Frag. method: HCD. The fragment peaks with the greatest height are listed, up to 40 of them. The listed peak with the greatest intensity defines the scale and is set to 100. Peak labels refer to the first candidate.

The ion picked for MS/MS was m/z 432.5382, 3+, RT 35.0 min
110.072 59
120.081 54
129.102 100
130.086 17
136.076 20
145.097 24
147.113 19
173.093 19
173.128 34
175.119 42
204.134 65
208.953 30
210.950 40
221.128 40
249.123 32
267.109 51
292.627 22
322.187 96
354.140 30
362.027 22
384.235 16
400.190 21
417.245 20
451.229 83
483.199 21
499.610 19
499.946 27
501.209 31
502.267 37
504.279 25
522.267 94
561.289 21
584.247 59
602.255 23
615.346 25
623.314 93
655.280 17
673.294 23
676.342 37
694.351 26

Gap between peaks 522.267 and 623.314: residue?
Peak-to-peak difference 101.047; matches threonine (T), residue mass 101.048.

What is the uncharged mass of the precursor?
The value is 1294.593 Da, the product of (m/z − 1.00728) and 3.

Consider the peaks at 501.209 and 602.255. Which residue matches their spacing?
The residue mass of threonine (T) is 101.048, which matches the gap of 101.046.

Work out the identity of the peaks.
110.07,imm(H)
120.08,imm(F)
145.10,int(TA-CO)
173.09,int(TA)
175.12,y1
221.13,int(FT-CO)
249.12,int(FT)
267.11,b2
292.63,b5-H2O²⁺
322.19,y2
354.14,b3
451.23,y3
483.20,b4-H2O
501.21,b4
522.27,y4
584.25,b5-H2O
602.26,b5
623.31,y5
655.28,b6-H2O
673.29,b6
676.34,y6-H2O
694.35,y6

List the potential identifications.
  HESFTATAEFR - 99%

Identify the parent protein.
Ras-related protein Ral-B (RALB, P11234), residues 98 to 108.

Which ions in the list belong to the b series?
b2, b3, b4, b5 and b6.